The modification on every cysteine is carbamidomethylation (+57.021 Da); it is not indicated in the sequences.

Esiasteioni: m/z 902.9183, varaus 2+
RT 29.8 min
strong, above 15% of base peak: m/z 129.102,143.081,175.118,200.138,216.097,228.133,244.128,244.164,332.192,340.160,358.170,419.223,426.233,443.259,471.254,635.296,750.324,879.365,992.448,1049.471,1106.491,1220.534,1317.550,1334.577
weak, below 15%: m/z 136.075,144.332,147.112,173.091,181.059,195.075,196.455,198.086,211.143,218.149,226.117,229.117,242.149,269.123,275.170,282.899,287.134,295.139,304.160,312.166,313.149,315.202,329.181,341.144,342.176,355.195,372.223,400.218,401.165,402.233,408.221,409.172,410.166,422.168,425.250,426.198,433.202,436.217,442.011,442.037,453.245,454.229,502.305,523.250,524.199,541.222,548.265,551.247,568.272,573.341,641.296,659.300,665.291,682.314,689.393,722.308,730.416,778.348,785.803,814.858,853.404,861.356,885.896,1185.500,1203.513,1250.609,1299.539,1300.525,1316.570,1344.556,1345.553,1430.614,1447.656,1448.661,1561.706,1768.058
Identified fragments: 147.112 (y1), 218.149 (y2), 275.170 (y3), 332.192 (y4), 419.223 (y5), 548.265 (y6), 635.296 (y7), 750.324 (y8), 879.365 (y9), 992.448 (y10), 1049.471 (y11), 1106.491 (y12), 1220.534 (y13), 1334.577 (y14), 1447.656 (y15), 1561.706 (y16), 143.081 (b2), 244.128 (b3), 358.170 (b4), 471.254 (b5), 129.102 (y1-H2O), 200.138 (y2-H2O), 861.356 (y9-H2O), 1203.513 (y13-NH3), 1316.570 (y14-H2O), 1317.550 (y14-NH3), 226.117 (b3-H2O), 340.160 (b4-H2O), 341.144 (b4-NH3), 453.245 (b5-H2O), 454.229 (b5-NH3), 568.272 (b6-NH3), 682.314 (b7-NH3), 443.259 (a5), 173.091 (AT internal), 198.086 (TN-H2O internal), 216.097 (TN internal), 228.133 (NI internal), 269.123 (ATN-H2O internal), 287.134 (ATN internal), 329.181 (TNI internal), 342.176 (NIN internal), 400.218 (ATNI internal), 1448.661 (y15 isotope)
First choice: AATNINNGGLEN(deam)SESGGAK
Probability: 0.99
Formula: C71H117N23O32
Explained intensity: 73%
Bond coverage: 17 of 18
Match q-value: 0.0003
From protein: Amine oxidase (LOC115589981, A0A671U7Z9)
Position in protein: 519-537
Taxon: Sparus aurata
Residues whose order the peaks leave open: none

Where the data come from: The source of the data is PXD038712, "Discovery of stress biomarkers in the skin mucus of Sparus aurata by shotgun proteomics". The sample analysed here came from Sparus aurata. Recorded for this sample: material: skin mucus; treatment: hypoxia. The proteins underwent trypsin digestion. For these measurements the instrument was Q Exactive.